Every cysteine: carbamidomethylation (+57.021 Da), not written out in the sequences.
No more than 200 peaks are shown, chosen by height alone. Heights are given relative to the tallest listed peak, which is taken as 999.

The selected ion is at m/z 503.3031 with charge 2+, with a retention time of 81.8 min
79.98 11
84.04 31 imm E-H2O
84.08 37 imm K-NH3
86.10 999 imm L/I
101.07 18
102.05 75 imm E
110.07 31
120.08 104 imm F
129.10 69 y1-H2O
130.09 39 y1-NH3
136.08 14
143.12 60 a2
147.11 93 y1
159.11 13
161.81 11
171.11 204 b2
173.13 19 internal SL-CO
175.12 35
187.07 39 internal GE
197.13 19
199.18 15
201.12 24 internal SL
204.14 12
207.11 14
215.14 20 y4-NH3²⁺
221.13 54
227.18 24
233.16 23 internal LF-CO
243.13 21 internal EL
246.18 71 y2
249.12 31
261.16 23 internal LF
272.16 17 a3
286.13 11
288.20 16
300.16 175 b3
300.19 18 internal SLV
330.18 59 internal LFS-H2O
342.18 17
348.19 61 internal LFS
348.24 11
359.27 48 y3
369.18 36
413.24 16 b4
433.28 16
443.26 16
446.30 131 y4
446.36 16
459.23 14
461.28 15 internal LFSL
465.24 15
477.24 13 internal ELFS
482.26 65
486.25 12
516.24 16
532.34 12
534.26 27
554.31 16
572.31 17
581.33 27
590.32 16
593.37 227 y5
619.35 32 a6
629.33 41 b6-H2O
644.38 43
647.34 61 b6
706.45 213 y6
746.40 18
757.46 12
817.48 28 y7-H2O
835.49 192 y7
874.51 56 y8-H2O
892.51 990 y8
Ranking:
- IGELFSLVK (confidence 99%)
PTMs: none
Formula: C48H80N10O13
Theoretical neutral mass: 1004.5906 Da
Error: +1.0 ppm
Explained intensity: 85%
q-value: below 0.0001
From protein: SWI2/SNF2-containing protein RAD16 (RAD16, S8GFC4)
Organism: Toxoplasma gondii
Precursor neutral mass: 1004.592 Da

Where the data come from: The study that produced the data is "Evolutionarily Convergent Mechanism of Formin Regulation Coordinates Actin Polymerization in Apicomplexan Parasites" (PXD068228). organism=Toxoplasma gondii ME49. Sample conditions: strain: ME49; extract: in-gel tryptic digest. enzyme=trypsin. Acquired on Orbitrap Eclipse.